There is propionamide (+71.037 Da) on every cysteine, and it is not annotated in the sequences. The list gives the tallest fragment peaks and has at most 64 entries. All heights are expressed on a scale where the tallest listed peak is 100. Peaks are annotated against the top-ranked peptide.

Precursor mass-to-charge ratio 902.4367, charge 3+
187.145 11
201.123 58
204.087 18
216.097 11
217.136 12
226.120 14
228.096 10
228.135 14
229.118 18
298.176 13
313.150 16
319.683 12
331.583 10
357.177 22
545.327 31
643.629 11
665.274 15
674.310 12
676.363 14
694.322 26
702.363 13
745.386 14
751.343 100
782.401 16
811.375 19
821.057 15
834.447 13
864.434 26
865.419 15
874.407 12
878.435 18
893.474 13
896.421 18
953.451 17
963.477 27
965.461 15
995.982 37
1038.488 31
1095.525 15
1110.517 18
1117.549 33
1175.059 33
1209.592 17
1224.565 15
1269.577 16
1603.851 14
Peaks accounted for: 995.982: y(16) 2+ | 1117.549: y(19) 2+ | 1175.059: y(20) 2+ | 229.118: b(2) | 357.177: b(3) | 1209.592: b(11) | 201.123: a(2) | 896.421: p-H2O 3+
Peptide: DLQDSGVSIFFYEFQHRPSSFAK, possible, 60%
Probable second peptide in the scan: GLQVVEHACSVTSLMLGETMPSITK (3+), giving 545.327: y(5) | 676.363: y(6) | 834.447: b(8) | 963.477: y(9) | 1095.525: b(10)

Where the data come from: Sampled organism(s): Bos taurus. The sample: strain: German Holstein; material: kidney cortex and medulla; medium: total mixed ration, 15% crude protein. Enzyme: trypsin. Source instrument: Q Exactive HF.